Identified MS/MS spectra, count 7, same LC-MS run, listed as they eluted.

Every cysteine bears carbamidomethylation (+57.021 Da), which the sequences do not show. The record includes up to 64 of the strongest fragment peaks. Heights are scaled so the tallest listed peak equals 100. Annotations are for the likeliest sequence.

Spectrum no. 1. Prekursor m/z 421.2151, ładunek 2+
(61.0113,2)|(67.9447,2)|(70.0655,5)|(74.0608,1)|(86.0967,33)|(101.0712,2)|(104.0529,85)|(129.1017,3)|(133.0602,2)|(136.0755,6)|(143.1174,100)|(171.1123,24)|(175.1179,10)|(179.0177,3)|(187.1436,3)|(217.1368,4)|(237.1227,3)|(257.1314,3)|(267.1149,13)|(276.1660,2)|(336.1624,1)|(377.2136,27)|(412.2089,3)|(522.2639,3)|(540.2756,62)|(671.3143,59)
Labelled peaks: {"immonium T": 74.06, "immonium L/I": 86.10, "immonium M": 104.05, "immonium Y": 136.08, "a2": 143.12, "b2": 171.11, "y1": 175.12, "y2": 276.17, "y5++": 336.16, "y3": 377.21, "parent-H2O++": 412.21, "y4-H2O": 522.26, "y4": 540.28, "y5": 671.31}
Best hit: GLMYTTR, probability 99%
Molecular formula: C36H60N10O11S
Theoretical neutral mass: 840.4164 Da
Precursor mass error: -0.9 ppm
Protein's organism: Pseudomonas putida
Observed mass: 840.416 Da
Residues the ladder does not order: G1-L2

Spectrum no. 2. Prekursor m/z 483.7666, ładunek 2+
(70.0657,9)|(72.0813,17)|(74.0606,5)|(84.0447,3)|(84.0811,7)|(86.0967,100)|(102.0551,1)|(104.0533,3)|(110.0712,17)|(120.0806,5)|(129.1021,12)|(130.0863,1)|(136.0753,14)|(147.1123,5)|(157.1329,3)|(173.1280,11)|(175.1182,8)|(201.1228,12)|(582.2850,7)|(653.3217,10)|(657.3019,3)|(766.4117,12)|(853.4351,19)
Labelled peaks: {"immonium Q-NH3": 84.04, "immonium K-NH3": 84.08, "immonium L/I": 86.10, "y1-H2O": 129.10, "y1-NH3": 130.09, "immonium Y": 136.08, "y1": 147.11, "a2": 173.13, "b2": 201.12, "y5": 582.29, "y6": 653.32, "y7": 766.41, "y8": 853.44}
Best hit: ISLASQGYK, probability 99%
Molecular formula: C43H71N11O14
Theoretical neutral mass: 965.5182 Da
Precursor mass error: +0.5 ppm
Protein's organism: Pseudomonas putida
Observed mass: 965.519 Da
Residues the ladder does not order: S5-Y8

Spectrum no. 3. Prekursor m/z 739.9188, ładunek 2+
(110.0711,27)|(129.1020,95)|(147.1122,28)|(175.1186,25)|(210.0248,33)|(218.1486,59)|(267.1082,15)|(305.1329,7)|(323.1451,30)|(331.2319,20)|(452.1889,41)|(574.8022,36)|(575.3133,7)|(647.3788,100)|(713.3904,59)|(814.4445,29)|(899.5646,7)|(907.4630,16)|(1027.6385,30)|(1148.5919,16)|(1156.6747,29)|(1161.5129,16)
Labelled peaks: {"immonium H": 110.07, "y1-H2O": 129.10, "y1": 147.11, "y2": 218.15, "int. HE": 267.11, "b3-H2O": 305.13, "b3": 323.15, "y3": 331.23, "b4": 452.19, "b10++": 574.80, "y11++": 647.38, "y8": 899.56, "b8": 907.46, "y9": 1027.64, "b10": 1148.59, "y10": 1156.67}
Best hit: GQHEKDIVLQIAK, probability 99%
Molecular formula: C65H111N19O20
Theoretical neutral mass: 1477.8253 Da
Precursor mass error: -1.5 ppm
Protein's organism: Pseudomonas putida
Observed mass: 1477.823 Da
Residues the ladder does not order: G1-Q2, D6-V8, L9-Q10

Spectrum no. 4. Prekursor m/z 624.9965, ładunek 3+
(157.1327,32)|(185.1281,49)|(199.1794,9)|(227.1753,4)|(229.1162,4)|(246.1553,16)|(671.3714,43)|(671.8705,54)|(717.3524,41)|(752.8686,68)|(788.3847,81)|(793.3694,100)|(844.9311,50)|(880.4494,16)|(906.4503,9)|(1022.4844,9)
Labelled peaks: {"a2": 157.13, "b2": 185.13, "int. VE": 229.12, "y2": 246.16, "y13++": 717.35, "y14++": 752.87, "y15++": 788.38, "y16++": 844.93, "y17++": 880.45}
Best hit: LALAASTQADRVDSVEAR, probability 90%
Molecular formula: C77H133N25O29
Theoretical neutral mass: 1871.9701 Da
Precursor mass error: -1.3 ppm
Protein's organism: Pseudomonas putida
Observed mass: 1871.968 Da
Residues the ladder does not order: S6-E16, A17-R18

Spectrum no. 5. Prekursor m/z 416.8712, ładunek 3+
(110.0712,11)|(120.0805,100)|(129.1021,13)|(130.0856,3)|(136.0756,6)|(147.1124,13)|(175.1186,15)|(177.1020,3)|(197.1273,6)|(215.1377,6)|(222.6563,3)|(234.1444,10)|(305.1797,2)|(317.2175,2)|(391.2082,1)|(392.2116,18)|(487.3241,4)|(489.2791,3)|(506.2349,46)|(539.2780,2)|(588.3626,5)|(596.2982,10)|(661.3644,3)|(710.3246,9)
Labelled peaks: {"immonium F": 120.08, "y1-H2O": 129.10, "y1-NH3": 130.09, "immonium Y": 136.08, "y1": 147.11, "y2": 234.14, "y3": 305.18, "b3": 391.21, "y4": 392.21, "b4": 506.23, "y5": 539.28, "y6": 596.30, "b6": 710.32}
Best hit: RAYDFGFSASK, probability 99%
Molecular formula: C57H81N15O17
Theoretical neutral mass: 1247.5935 Da
Precursor mass error: -1.4 ppm
Protein's organism: Pseudomonas putida
Observed mass: 1247.592 Da
Residues the ladder does not order: R1-Y3

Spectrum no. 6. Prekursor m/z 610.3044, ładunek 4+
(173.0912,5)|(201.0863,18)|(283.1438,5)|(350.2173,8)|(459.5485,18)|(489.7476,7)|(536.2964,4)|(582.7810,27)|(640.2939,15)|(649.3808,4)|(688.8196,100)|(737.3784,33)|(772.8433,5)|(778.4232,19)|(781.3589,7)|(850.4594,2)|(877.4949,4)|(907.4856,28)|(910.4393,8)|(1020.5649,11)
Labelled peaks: {"b3": 350.22, "y11+++": 459.55, "y7++": 489.75, "b4": 536.30, "y9++": 582.78, "y10++": 640.29, "b5": 649.38, "y11++": 688.82, "y13-NH3++": 772.84, "b6": 778.42, "y13++": 781.36, "b7": 877.49}
Best hit: VLHWIEVGQPDADRLTWCSR, probability 90%
Molecular formula: C108H164N32O31S
Theoretical neutral mass: 2437.1961 Da
Precursor mass error: -3.1 ppm
Protein's organism: Pseudomonas putida
Observed mass: 2437.188 Da
Residues the ladder does not order: V1-H3, G8-Q9, A12-D13, R14-R20

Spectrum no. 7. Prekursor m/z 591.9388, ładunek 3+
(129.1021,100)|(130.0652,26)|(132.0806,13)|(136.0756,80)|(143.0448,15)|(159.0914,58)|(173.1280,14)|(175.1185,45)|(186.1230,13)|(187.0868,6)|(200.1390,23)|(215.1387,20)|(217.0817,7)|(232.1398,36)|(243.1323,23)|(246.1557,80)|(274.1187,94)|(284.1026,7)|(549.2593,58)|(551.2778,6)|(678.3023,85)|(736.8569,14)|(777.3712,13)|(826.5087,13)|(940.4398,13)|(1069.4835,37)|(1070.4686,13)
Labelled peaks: {"immonium Y": 136.08, "immonium W": 159.09, "y1": 175.12, "int. AK": 200.14, "a2": 274.12, "b2-H2O": 284.10, "y4": 549.26, "y5": 678.30, "y12++": 736.86, "y6": 777.37, "y7": 940.44, "y8": 1069.48}
Best hit: DWGFAKEYVEGMWR, probability 99%
Molecular formula: C83H112N20O22S
Theoretical neutral mass: 1772.7981 Da
Precursor mass error: -2.0 ppm
Protein's organism: Pseudomonas putida
Observed mass: 1772.795 Da
Residues the ladder does not order: D1-W2, G3-K6, G11-W13

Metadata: The sample analysed here came from Pseudomonas putida KT2440. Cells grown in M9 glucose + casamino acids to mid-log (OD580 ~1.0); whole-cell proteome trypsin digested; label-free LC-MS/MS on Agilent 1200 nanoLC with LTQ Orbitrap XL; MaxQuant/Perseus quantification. The protease here was trypsin. Analysis was carried out on LTQ Orbitrap XL.